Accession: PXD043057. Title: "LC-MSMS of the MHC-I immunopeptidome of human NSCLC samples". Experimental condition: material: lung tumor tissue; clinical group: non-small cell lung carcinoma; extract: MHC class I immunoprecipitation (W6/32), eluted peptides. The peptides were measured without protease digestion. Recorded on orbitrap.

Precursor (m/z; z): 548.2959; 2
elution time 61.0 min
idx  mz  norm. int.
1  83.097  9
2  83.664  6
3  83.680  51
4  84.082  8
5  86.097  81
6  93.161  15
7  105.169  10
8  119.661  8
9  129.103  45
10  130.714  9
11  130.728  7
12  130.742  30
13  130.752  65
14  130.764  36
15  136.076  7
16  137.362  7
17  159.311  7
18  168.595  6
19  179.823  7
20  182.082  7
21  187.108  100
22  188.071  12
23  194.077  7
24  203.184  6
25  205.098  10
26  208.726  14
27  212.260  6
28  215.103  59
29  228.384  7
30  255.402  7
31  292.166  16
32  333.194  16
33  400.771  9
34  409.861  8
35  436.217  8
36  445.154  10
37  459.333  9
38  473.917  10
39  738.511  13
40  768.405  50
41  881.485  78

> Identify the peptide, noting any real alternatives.
DVIGSYKKW 99%

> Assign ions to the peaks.
Imm-K-NH3: 84.082
Imm-L/I: 86.097
Imm-Y: 136.076
a2: 187.108
y1: 205.098
b2: 215.103
YK internal: 292.166
y2: 333.194
GSYK internal: 436.217
y6: 768.405
y7: 881.485

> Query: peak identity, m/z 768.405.
The ion y6 gives the peak at m/z 768.405; it corresponds to the last 6 residues (GSYKKW), charge 1+.

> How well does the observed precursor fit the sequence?
theoretical_mz=548.2953; error=+1.1 ppm.

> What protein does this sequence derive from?
Necdin (NDN, Q99608), residues 127 to 135.